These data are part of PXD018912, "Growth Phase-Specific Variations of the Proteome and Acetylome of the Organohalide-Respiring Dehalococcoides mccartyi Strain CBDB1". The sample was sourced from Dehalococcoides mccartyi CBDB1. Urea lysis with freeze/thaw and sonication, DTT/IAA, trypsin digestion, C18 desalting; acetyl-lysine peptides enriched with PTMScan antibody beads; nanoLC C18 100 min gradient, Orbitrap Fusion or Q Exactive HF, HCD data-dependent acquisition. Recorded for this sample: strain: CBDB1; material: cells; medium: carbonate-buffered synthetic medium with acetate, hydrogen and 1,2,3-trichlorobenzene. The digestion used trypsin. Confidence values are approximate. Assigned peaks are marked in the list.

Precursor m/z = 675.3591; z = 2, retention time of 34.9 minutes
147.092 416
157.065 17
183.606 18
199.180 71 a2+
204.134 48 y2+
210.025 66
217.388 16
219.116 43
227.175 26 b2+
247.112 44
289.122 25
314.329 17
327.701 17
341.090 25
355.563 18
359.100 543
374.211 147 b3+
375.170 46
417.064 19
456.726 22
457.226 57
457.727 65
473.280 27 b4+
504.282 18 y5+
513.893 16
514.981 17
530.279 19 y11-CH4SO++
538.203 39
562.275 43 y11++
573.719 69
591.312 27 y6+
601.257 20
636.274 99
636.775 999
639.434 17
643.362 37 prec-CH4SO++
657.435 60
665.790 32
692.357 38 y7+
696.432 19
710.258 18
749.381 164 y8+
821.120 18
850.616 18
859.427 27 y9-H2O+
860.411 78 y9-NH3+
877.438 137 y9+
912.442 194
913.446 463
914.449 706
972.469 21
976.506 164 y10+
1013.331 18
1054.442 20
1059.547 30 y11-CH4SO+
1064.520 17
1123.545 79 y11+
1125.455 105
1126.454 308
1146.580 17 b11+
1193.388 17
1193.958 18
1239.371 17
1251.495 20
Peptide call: LIM(ox)VQGTSSNVGK
Certainty: confident, 99%
Mass error: +1.2 ppm; Explained intensity: 20%; Cleavages seen: 8 of 12; Source protein: Cobyric acid synthase (cobQ, Q3ZXQ8); Location: 4-16; Species: Dehalococcoides mccartyi; Residues the ladder does not order: S9-V11, G12-K13